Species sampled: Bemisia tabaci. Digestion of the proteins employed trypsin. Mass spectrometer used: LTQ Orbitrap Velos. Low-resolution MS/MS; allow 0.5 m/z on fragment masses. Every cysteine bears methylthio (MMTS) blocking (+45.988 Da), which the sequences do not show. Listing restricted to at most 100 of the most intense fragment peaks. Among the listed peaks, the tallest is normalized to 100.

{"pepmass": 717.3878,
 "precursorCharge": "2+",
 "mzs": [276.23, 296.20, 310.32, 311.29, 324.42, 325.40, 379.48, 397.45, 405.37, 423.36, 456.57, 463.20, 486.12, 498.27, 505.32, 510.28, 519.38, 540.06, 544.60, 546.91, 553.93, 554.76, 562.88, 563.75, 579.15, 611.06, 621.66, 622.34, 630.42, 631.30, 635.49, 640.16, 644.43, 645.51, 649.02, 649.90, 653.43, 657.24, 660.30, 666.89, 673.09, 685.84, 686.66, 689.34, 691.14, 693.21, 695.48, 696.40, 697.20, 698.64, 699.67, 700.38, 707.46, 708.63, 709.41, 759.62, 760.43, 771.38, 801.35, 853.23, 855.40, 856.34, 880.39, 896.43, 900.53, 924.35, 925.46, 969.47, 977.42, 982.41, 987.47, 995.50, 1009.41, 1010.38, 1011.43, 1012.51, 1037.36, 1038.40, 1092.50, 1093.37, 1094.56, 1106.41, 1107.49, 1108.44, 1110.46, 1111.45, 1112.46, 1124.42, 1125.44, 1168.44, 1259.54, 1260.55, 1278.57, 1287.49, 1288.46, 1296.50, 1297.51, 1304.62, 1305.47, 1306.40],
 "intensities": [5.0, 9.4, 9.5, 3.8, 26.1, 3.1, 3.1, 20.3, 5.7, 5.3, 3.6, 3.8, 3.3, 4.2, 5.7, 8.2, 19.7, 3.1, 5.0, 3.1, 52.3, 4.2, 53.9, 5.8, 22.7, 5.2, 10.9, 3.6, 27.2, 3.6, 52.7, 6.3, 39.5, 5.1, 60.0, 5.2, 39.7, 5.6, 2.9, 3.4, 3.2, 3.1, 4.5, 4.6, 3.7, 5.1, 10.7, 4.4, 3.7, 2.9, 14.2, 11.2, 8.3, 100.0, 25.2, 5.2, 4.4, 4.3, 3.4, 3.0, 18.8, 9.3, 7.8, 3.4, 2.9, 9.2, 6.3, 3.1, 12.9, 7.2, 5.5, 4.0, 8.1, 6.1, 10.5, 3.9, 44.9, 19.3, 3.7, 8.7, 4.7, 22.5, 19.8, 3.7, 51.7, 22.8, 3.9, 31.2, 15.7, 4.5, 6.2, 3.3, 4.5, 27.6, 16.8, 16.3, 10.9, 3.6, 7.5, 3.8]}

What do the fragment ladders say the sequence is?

Precursor neutral mass is 1432.761 Da (m/z 717.3878, charge state 2+).

From the C-terminus, the y series, with water plus one proton (19.018) as its origin:
y 510.28: +491.26 = residues left unassigned
y 657.24: +146.96 = F
y 855.40: +198.16 = a gap that fits P + T, or V + V (order open)
y 1011.43: +156.03 = R
y 1110.46: +99.03 = V
y 1296.50: +186.04 = W
Remaining mass between the last y ion and MH+: 137.27 = H

b ladder, starting at 1.007 for a proton, read from the N-terminus:
b 579.15: +578.14 = residues left unassigned
b 924.35: +345.20 = residues left unassigned
b 1037.36: +113.01 = L/I
b 1124.42: +87.06 = S
b 1287.49: +163.07 = Y
Gap between the last b ion and the whole peptide (MH+, less water): 128.27 = K/Q

Sequence with mass gaps: HWVR(198.16 Da)FLSY(K/Q). Read L as L or I.

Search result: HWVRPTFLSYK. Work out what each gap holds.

The gap of 198.16 is PT, calculated 198.100.
The whole peptide comes to 1432.762 Da, against 1432.761 measured.

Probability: 99%
Peak identities:
| m/z | ion |
|---|---|
| 708.63 | precursor-H2O++ |
| 649.02 | y_10++ |
| 562.88 | b_9++ |
| 1110.46 | y_9 |
| 1037.36 | b_8 |
| 644.43 | b_10++ |
| 1124.42 | b_9 |
| 1287.49 | b_10 |
| 1111.45 | y_9 13C |
| 579.15 | b_4 |
| 1106.41 | b_9-H2O |
| 519.38 | b_8++ |
| 1038.40 | b_8 13C |
| 855.40 | y_7 |
| 1288.46 | b_10 13C |
| 1296.50 | y_10 |
| 1125.44 | b_9 13C |
| 1297.51 | y_10 13C |
| 1011.43 | y_8 |
| 296.20 | a_2 |
| 856.34 | y_7 13C |
| 924.35 | b_7 |
| 1093.37 | y_9-NH3 |
| 510.28 | y_4 |
| 1009.41 | a_8 |
| 925.46 | b_7 13C |
| 657.24 | y_5 |
| 1094.56 | y_9-NH3 13C |
| 1278.57 | y_10-H2O |
| 1012.51 | y_8 13C |
| 1092.50 | y_9-H2O |